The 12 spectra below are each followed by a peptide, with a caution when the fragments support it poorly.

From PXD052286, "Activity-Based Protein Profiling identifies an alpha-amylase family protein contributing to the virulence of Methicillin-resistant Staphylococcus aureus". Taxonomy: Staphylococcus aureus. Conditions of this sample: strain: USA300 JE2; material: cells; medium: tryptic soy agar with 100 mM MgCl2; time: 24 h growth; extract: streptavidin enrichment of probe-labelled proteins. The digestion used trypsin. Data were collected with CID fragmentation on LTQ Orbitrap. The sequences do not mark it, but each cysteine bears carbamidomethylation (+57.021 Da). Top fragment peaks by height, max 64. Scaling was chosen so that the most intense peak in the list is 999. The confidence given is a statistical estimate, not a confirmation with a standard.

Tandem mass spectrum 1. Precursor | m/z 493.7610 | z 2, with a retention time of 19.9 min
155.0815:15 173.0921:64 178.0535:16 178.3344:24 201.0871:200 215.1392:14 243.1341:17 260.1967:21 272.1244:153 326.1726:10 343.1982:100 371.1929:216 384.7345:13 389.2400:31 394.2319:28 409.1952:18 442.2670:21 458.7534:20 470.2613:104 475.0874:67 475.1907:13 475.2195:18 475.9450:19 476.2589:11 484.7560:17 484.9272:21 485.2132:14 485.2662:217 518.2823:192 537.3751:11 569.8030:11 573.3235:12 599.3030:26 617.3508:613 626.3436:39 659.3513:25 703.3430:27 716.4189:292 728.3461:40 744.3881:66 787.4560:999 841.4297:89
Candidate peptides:
#1 LEGNPLTDK 90%
Theoretical neutral mass: 985.5080 Da
Mass error: -0.6 ppm
Matched intensity: 3%
Bonds covered: 2 of 8
Protein match: Type I restriction enzyme SauMu50ORF195P endonuclease subunit (hsdR, Q99X26)
Peak assignments:
155.0815 15 none
173.0921 64 none
178.0535 16 none
178.3344 24 none
201.0871 200 none
215.1392 14 a2
243.1341 17 b2
260.1967 21 none
272.1244 153 none
326.1726 10 none
343.1982 100 none
371.1929 216 none
384.7345 13 none
389.2400 31 none
394.2319 28 none
409.1952 18 none
442.2670 21 none
458.7534 20 none
470.2613 104 none
475.0874 67 none
475.1907 13 none
475.2195 18 none
475.9450 19 none
476.2589 11 none
484.7560 17 p-18^2+
484.9272 21 none
485.2132 14 none
485.2662 217 none
518.2823 192 none
537.3751 11 none
569.8030 11 none
573.3235 12 y5
599.3030 26 none
617.3508 613 none
626.3436 39 none
659.3513 25 none
703.3430 27 none
716.4189 292 none
728.3461 40 none
744.3881 66 y7
787.4560 999 none
841.4297 89 none

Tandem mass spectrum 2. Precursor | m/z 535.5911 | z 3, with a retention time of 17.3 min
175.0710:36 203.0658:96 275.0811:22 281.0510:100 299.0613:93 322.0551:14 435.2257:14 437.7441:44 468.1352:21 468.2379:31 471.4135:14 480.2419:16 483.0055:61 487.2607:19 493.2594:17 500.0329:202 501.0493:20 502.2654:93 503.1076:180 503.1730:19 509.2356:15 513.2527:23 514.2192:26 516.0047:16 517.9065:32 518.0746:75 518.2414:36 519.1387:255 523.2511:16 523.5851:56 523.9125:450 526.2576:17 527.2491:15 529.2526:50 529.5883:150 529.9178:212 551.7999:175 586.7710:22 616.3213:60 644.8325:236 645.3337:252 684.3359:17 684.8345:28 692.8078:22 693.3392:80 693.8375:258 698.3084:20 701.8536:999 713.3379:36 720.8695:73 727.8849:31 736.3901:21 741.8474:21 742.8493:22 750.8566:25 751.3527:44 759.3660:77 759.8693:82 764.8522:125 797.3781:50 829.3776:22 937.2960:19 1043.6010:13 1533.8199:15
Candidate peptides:
#1 SDNGEVEMTERPIK 99%
Theoretical neutral mass: 1603.7512 Da
Mass error: +0.2 ppm
Matched intensity: 51%
Bonds covered: 7 of 13
Peak assignments:
175.0710 36 a2
203.0658 96 b2
275.0811 22 none
281.0510 100 none
299.0613 93 none
322.0551 14 none
435.2257 14 none
437.7441 44 y7^2+
468.1352 21 none
468.2379 31 y12^3+
471.4135 14 none
480.2419 16 none
483.0055 61 none
487.2607 19 none
493.2594 17 y8-18^2+
500.0329 202 none
501.0493 20 none
502.2654 93 y8^2+
503.1076 180 none
503.1730 19 b5
509.2356 15 none
513.2527 23 none
514.2192 26 none
516.0047 16 none
517.9065 32 none
518.0746 75 none
518.2414 36 int MTER
519.1387 255 none
523.2511 16 none
523.5851 56 none
523.9125 450 none
526.2576 17 none
527.2491 15 none
529.2526 50 none
529.5883 150 p-18^3+
529.9178 212 p-17^3+
551.7999 175 y9^2+
586.7710 22 none
616.3213 60 y10^2+
644.8325 236 y11^2+
645.3337 252 y11^2+ M+1
684.3359 17 none
684.8345 28 none
692.8078 22 none
693.3392 80 y12-17^2+
693.8375 258 none
698.3084 20 none
701.8536 999 y12^2+
713.3379 36 none
720.8695 73 none
727.8849 31 none
736.3901 21 none
741.8474 21 none
742.8493 22 none
750.8566 25 y13-17^2+
751.3527 44 y13-17^2+ M+1
759.3660 77 y13^2+
759.8693 82 y13^2+ M+1
764.8522 125 none
797.3781 50 none
829.3776 22 none
937.2960 19 none
1043.6010 13 none
1533.8199 15 none

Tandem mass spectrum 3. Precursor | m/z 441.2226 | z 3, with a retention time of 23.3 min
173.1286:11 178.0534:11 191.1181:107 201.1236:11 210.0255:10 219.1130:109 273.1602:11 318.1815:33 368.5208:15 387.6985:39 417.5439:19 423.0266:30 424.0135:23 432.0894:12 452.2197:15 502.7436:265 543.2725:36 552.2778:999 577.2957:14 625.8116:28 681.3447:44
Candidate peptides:
#1 AFVTEIHYEGR 99%
Theoretical neutral mass: 1320.6463 Da
Mass error: -0.2 ppm
Matched intensity: 92%
Bonds covered: 5 of 10
Protein match: Oxygen-dependent choline dehydrogenase (betA, P60336)
Peak assignments:
173.1286 11 int VT-28
178.0534 11 none
191.1181 107 a2
201.1236 11 int VT
210.0255 10 none
219.1130 109 b2
273.1602 11 none
318.1815 33 b3
368.5208 15 y9^3+
387.6985 39 y6^2+
417.5439 19 y10^3+
423.0266 30 none
424.0135 23 none
432.0894 12 none
452.2197 15 y7^2+
502.7436 265 y8^2+
543.2725 36 y9-18^2+
552.2778 999 y9^2+
577.2957 14 none
625.8116 28 y10^2+
681.3447 44 none

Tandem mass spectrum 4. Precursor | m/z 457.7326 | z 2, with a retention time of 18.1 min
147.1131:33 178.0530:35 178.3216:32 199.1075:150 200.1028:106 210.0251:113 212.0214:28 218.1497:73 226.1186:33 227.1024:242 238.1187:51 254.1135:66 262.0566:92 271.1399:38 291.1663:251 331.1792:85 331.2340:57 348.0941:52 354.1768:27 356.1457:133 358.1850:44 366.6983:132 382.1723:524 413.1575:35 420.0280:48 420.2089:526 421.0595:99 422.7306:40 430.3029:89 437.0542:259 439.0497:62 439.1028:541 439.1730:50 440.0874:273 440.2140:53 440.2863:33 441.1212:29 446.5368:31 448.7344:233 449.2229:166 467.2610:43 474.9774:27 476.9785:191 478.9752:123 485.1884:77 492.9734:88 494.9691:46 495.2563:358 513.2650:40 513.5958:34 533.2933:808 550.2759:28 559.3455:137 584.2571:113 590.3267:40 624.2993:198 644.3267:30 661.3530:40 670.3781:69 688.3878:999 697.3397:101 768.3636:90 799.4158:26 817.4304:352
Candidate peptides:
#1 [Gln->pyro-Glu]-QAAQIEGSK 99%
Theoretical neutral mass: 913.4505 Da
Mass error: +0.1 ppm
Matched intensity: 39%
Bonds covered: 6 of 8
Protein match: Phosphoribosylamine--glycine ligase (purD, P65895)
Peak assignments:
147.1131 33 y1
178.0530 35 none
178.3216 32 none
199.1075 150 none
200.1028 106 int AQ
210.0251 113 none
212.0214 28 none
218.1497 73 none
226.1186 33 a3
227.1024 242 none
238.1187 51 none
254.1135 66 b3
262.0566 92 none
271.1399 38 int AAQ
291.1663 251 y3
331.1792 85 y6^2+
331.2340 57 none
348.0941 52 none
354.1768 27 a4
356.1457 133 none
358.1850 44 y7-17^2+
366.6983 132 y7^2+
382.1723 524 b4
413.1575 35 none
420.0280 48 none
420.2089 526 y4
421.0595 99 none
422.7306 40 none
430.3029 89 none
437.0542 259 none
439.0497 62 none
439.1028 541 none
439.1730 50 none
440.0874 273 none
440.2140 53 none
440.2863 33 none
441.1212 29 none
446.5368 31 none
448.7344 233 none
449.2229 166 p-17^2+
467.2610 43 a5
474.9774 27 none
476.9785 191 none
478.9752 123 none
485.1884 77 none
492.9734 88 none
494.9691 46 none
495.2563 358 b5
513.2650 40 none
513.5958 34 none
533.2933 808 y5
550.2759 28 none
559.3455 137 none
584.2571 113 none
590.3267 40 none
624.2993 198 b6
644.3267 30 y6-17
661.3530 40 y6
670.3781 69 none
688.3878 999 none
697.3397 101 none
768.3636 90 none
799.4158 26 none
817.4304 352 none

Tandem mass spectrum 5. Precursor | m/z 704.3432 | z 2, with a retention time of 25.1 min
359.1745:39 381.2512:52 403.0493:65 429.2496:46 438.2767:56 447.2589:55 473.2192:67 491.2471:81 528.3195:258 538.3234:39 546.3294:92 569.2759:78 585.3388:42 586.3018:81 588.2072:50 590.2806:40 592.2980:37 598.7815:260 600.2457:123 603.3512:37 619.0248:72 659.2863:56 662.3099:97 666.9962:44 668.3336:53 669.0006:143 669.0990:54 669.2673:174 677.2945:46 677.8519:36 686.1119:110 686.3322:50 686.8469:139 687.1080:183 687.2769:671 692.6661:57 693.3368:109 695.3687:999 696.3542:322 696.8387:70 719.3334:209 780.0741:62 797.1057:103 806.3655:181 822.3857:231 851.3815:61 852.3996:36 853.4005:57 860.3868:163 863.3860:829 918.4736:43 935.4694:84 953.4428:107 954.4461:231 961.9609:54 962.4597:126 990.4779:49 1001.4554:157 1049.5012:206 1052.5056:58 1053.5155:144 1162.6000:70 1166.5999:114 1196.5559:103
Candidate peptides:
#1 MNLNIETTTQDK 90%
Theoretical neutral mass: 1406.6711 Da
Mass error: +0.5 ppm
Matched intensity: 14%
Bonds covered: 7 of 11
Protein match: Anti-sigma-B factor antagonist (rsbV, P66837)
Peak assignments:
359.1745 39 b3
381.2512 52 none
403.0493 65 none
429.2496 46 none
438.2767 56 none
447.2589 55 none
473.2192 67 b4
491.2471 81 y4
528.3195 258 none
538.3234 39 none
546.3294 92 none
569.2759 78 b5-17
585.3388 42 none
586.3018 81 b5
588.2072 50 none
590.2806 40 none
592.2980 37 y5
598.7815 260 none
600.2457 123 none
603.3512 37 none
619.0248 72 none
659.2863 56 none
662.3099 97 none
666.9962 44 none
668.3336 53 none
669.0006 143 none
669.0990 54 none
669.2673 174 none
677.2945 46 none
677.8519 36 none
686.1119 110 none
686.3322 50 none
686.8469 139 none
687.1080 183 none
687.2769 671 none
692.6661 57 none
693.3368 109 y6
695.3687 999 none
696.3542 322 none
696.8387 70 none
719.3334 209 none
780.0741 62 none
797.1057 103 none
806.3655 181 none
822.3857 231 y7
851.3815 61 none
852.3996 36 none
853.4005 57 none
860.3868 163 none
863.3860 829 none
918.4736 43 none
935.4694 84 y8
953.4428 107 none
954.4461 231 none
961.9609 54 none
962.4597 126 none
990.4779 49 none
1001.4554 157 b9-17
1049.5012 206 y9
1052.5056 58 none
1053.5155 144 none
1162.6000 70 y10
1166.5999 114 none
1196.5559 103 none

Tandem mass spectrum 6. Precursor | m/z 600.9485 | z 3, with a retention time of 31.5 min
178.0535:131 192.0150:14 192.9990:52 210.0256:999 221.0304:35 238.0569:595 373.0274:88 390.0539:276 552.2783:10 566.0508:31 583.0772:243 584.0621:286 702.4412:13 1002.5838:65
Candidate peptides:
#1 ILNGESTEEFEYVDR 60%
Peak assignments:
178.0535 131 none
192.0150 14 none
192.9990 52 none
210.0256 999 none
221.0304 35 none
238.0569 595 none
373.0274 88 none
390.0539 276 none
552.2783 10 y4
566.0508 31 none
583.0772 243 none
584.0621 286 none
702.4412 13 none
1002.5838 65 none

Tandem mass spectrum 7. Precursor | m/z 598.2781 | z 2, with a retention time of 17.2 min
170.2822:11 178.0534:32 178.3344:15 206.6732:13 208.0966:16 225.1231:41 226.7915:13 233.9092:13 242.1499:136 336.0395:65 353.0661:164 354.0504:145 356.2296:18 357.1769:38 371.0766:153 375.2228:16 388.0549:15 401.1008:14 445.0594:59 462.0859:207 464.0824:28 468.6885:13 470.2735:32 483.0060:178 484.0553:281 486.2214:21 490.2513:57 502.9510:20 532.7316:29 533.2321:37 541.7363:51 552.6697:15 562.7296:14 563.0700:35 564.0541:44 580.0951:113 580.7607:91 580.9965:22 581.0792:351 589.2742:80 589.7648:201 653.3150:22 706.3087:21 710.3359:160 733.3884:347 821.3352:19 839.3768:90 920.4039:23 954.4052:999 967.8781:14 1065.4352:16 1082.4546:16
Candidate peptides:
#1 LQDEGYDVEK 99%
Theoretical neutral mass: 1194.5404 Da
Mass error: +1.0 ppm
Matched intensity: 45%
Bonds covered: 8 of 9
Peak assignments:
170.2822 11 none
178.0534 32 none
178.3344 15 none
206.6732 13 none
208.0966 16 none
225.1231 41 b2-17
226.7915 13 none
233.9092 13 none
242.1499 136 b2
336.0395 65 none
353.0661 164 none
354.0504 145 none
356.2296 18 none
357.1769 38 b3
371.0766 153 none
375.2228 16 y3
388.0549 15 none
401.1008 14 none
445.0594 59 none
462.0859 207 none
464.0824 28 none
468.6885 13 none
470.2735 32 none
483.0060 178 none
484.0553 281 none
486.2214 21 b4
490.2513 57 y4
502.9510 20 none
532.7316 29 y9-18^2+
533.2321 37 y9-18^2+ M+1
541.7363 51 y9^2+
552.6697 15 none
562.7296 14 none
563.0700 35 none
564.0541 44 none
580.0951 113 none
580.7607 91 none
580.9965 22 none
581.0792 351 none
589.2742 80 p-18^2+
589.7648 201 p-17^2+
653.3150 22 y5
706.3087 21 b6
710.3359 160 y6
733.3884 347 none
821.3352 19 b7
839.3768 90 y7
920.4039 23 b8
954.4052 999 y8
967.8781 14 none
1065.4352 16 y9-17
1082.4546 16 y9

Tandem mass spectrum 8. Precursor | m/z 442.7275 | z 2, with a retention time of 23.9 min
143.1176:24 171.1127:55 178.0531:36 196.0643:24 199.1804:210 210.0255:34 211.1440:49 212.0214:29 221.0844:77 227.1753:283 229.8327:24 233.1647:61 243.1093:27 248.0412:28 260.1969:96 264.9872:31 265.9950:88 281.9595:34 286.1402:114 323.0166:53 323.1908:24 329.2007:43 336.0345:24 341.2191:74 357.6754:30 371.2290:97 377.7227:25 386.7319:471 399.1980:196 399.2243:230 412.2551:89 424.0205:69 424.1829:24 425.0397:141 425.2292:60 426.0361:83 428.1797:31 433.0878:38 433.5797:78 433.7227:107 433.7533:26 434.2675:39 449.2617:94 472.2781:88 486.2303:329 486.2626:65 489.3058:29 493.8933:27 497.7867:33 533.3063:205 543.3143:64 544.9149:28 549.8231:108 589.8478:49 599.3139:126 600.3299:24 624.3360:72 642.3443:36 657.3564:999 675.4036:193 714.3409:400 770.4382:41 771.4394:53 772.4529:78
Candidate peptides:
#1 GIDHSEVK 60%
Peak assignments:
143.1176 24 a2
171.1127 55 b2
178.0531 36 none
196.0643 24 none
199.1804 210 none
210.0255 34 none
211.1440 49 none
212.0214 29 none
221.0844 77 none
227.1753 283 none
229.8327 24 none
233.1647 61 none
243.1093 27 none
248.0412 28 none
260.1969 96 none
264.9872 31 none
265.9950 88 none
281.9595 34 none
286.1402 114 b3
323.0166 53 none
323.1908 24 none
329.2007 43 none
336.0345 24 none
341.2191 74 none
357.6754 30 y6^2+
371.2290 97 none
377.7227 25 none
386.7319 471 none
399.1980 196 none
399.2243 230 none
412.2551 89 none
424.0205 69 none
424.1829 24 none
425.0397 141 none
425.2292 60 none
426.0361 83 none
428.1797 31 none
433.0878 38 none
433.5797 78 none
433.7227 107 p-18^2+
433.7533 26 none
434.2675 39 none
449.2617 94 none
472.2781 88 none
486.2303 329 none
486.2626 65 none
489.3058 29 none
493.8933 27 none
497.7867 33 none
533.3063 205 none
543.3143 64 none
544.9149 28 none
549.8231 108 none
589.8478 49 none
599.3139 126 y5
600.3299 24 none
624.3360 72 none
642.3443 36 none
657.3564 999 none
675.4036 193 none
714.3409 400 y6
770.4382 41 none
771.4394 53 none
772.4529 78 none

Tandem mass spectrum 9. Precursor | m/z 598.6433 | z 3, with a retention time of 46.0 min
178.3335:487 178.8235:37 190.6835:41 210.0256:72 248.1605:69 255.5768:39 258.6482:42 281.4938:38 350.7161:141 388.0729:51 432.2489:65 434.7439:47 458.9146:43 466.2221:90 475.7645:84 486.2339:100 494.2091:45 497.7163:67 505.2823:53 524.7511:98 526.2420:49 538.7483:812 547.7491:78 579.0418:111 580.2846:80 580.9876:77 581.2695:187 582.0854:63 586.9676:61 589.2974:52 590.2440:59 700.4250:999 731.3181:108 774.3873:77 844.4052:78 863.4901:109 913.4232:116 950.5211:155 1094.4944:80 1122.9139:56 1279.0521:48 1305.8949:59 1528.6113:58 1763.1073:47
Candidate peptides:
#1 LWENMGLSYPELITK 90%
Theoretical neutral mass: 1792.9070 Da
Mass error: +0.6 ppm
Matched intensity: 38%
Bonds covered: 5 of 14
Protein match: D-alanine--D-alanine ligase (ddl, P63891)
Peak assignments:
178.3335 487 none
178.8235 37 none
190.6835 41 none
210.0256 72 none
248.1605 69 y2
255.5768 39 none
258.6482 42 none
281.4938 38 none
350.7161 141 y6^2+
388.0729 51 none
432.2489 65 y7^2+
434.7439 47 none
458.9146 43 none
466.2221 90 none
475.7645 84 y8^2+
486.2339 100 none
494.2091 45 none
497.7163 67 none
505.2823 53 none
524.7511 98 none
526.2420 49 none
538.7483 812 none
547.7491 78 none
579.0418 111 none
580.2846 80 none
580.9876 77 none
581.2695 187 none
582.0854 63 none
586.9676 61 none
589.2974 52 none
590.2440 59 none
700.4250 999 y6
731.3181 108 b6
774.3873 77 none
844.4052 78 b7
863.4901 109 y7
913.4232 116 b8-18
950.5211 155 y8
1094.4944 80 b9
1122.9139 56 none
1279.0521 48 none
1305.8949 59 none
1528.6113 58 none
1763.1073 47 none

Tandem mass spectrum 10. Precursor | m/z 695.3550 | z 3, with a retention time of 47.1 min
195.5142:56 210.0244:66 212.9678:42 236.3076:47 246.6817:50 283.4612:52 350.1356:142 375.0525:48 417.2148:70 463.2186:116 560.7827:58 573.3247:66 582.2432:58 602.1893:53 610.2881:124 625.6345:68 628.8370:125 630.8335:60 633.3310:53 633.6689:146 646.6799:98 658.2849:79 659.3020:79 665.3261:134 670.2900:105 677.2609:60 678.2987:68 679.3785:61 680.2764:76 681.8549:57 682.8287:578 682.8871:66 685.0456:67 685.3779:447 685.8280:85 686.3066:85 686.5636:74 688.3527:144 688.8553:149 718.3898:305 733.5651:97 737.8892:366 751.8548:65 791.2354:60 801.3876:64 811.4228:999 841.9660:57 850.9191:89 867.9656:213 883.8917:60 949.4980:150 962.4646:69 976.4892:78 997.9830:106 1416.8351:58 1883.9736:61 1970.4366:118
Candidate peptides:
#1 ADYIFVDDFHPLIYTVR 90%
Theoretical neutral mass: 2083.0415 Da
Mass error: +0.8 ppm
Matched intensity: 36%
Bonds covered: 6 of 16
Peak assignments:
195.5142 56 none
210.0244 66 none
212.9678 42 none
236.3076 47 none
246.6817 50 none
283.4612 52 none
350.1356 142 b3
375.0525 48 none
417.2148 70 none
463.2186 116 b4
560.7827 58 none
573.3247 66 y9^2+
582.2432 58 none
602.1893 53 none
610.2881 124 b5
625.6345 68 none
628.8370 125 none
630.8335 60 none
633.3310 53 y15^3+
633.6689 146 none
646.6799 98 none
658.2849 79 none
659.3020 79 none
665.3261 134 none
670.2900 105 none
677.2609 60 none
678.2987 68 none
679.3785 61 none
680.2764 76 none
681.8549 57 none
682.8287 578 none
682.8871 66 none
685.0456 67 none
685.3779 447 none
685.8280 85 none
686.3066 85 none
686.5636 74 none
688.3527 144 y11^2+
688.8553 149 y11^2+ M+1
718.3898 305 none
733.5651 97 none
737.8892 366 y12^2+
751.8548 65 none
791.2354 60 none
801.3876 64 none
811.4228 999 y13^2+
841.9660 57 none
850.9191 89 none
867.9656 213 y14^2+
883.8917 60 none
949.4980 150 y15^2+
962.4646 69 none
976.4892 78 none
997.9830 106 none
1416.8351 58 none
1883.9736 61 none
1970.4366 118 none

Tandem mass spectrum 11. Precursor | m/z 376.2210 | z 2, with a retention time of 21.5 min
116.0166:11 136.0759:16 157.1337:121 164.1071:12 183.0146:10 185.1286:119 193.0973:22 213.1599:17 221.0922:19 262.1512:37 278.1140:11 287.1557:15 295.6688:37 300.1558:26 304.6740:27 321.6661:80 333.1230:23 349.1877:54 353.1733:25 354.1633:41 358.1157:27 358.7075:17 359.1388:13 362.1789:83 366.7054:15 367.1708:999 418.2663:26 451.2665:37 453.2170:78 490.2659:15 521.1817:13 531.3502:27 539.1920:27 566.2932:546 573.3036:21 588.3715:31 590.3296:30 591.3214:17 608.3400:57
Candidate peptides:
#1 YGISIAK 90%
Theoretical neutral mass: 750.4276 Da
Mass error: -0.2 ppm
Matched intensity: 5%
Bonds covered: 3 of 6
Peak assignments:
116.0166 11 none
136.0759 16 immonium Y
157.1337 121 none
164.1071 12 none
183.0146 10 none
185.1286 119 none
193.0973 22 a2
213.1599 17 none
221.0922 19 b2
262.1512 37 none
278.1140 11 none
287.1557 15 none
295.6688 37 none
300.1558 26 none
304.6740 27 none
321.6661 80 none
333.1230 23 none
349.1877 54 none
353.1733 25 none
354.1633 41 none
358.1157 27 none
358.7075 17 none
359.1388 13 none
362.1789 83 none
366.7054 15 none
367.1708 999 none
418.2663 26 y4
451.2665 37 none
453.2170 78 none
490.2659 15 none
521.1817 13 none
531.3502 27 y5
539.1920 27 none
566.2932 546 none
573.3036 21 none
588.3715 31 y6
590.3296 30 none
591.3214 17 none
608.3400 57 none

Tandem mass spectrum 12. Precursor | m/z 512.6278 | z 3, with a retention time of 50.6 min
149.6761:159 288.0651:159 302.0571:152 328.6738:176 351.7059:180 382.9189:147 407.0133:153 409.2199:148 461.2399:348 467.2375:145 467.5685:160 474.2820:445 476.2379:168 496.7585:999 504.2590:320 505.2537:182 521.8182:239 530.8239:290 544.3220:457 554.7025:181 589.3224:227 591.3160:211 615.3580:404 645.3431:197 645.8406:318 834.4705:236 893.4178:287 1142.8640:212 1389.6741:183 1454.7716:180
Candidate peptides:
#1 IHIELLDLLDDVK 90%
Theoretical neutral mass: 1534.8607 Da
Mass error: +0.6 ppm
Matched intensity: 25%
Bonds covered: 4 of 12
Peak assignments:
149.6761 159 none
288.0651 159 none
302.0571 152 none
328.6738 176 none
351.7059 180 y6^2+
382.9189 147 none
407.0133 153 none
409.2199 148 y7^2+
461.2399 348 none
467.2375 145 none
467.5685 160 none
474.2820 445 b8^2+
476.2379 168 y4
496.7585 999 none
504.2590 320 none
505.2537 182 none
521.8182 239 b9-18^2+
530.8239 290 b9^2+
544.3220 457 none
554.7025 181 none
589.3224 227 y5
591.3160 211 none
615.3580 404 none
645.3431 197 none
645.8406 318 none
834.4705 236 b7
893.4178 287 none
1142.8640 212 none
1389.6741 183 none
1454.7716 180 none